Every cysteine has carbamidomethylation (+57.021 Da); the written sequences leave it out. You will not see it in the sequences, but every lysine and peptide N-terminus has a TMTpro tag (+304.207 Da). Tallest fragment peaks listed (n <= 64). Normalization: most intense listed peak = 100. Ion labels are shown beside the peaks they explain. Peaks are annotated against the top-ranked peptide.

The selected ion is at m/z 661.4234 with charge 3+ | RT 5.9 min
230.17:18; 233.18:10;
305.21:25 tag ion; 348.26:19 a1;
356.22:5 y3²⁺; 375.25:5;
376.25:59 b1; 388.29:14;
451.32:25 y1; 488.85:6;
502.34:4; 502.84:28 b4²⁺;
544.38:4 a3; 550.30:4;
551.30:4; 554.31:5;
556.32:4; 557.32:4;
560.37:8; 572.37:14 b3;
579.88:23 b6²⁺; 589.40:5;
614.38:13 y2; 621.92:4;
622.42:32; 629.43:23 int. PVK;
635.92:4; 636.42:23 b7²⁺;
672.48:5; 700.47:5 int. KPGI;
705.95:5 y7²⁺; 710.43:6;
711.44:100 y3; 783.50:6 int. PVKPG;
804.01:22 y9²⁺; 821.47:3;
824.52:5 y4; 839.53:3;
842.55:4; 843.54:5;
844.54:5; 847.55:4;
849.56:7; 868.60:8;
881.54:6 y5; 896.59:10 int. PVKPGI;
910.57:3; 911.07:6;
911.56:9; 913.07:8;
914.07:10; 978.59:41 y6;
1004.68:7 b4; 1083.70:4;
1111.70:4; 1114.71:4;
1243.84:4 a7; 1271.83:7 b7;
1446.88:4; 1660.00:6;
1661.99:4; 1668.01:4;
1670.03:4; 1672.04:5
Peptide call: APVKPGIPYK (firm)
Modifications: only the fixed ones
Chemical formula: C76[13C]21H159N15[15N]6O21
Precursor mass error: -3.1 ppm
Explained intensity: 65%
Protein match: NAD(P) transhydrogenase, mitochondrial (NNT, Q13423)
Organism: Homo sapiens
Measured neutral mass: 1981.248 Da
Order not fixed by the main ion series: P2-V3

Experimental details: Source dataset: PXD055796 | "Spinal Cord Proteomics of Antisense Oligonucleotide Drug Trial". Organism(s): Homo sapiens. The sample: run type: fraction series; material: spinal cord tissue; extract: high-pH reversed-phase peptide fraction; fraction: 43. Proteolytic enzyme: trypsin. The peptide ions were fragmented by HCD; the mass spectrometer was Orbitrap Astral.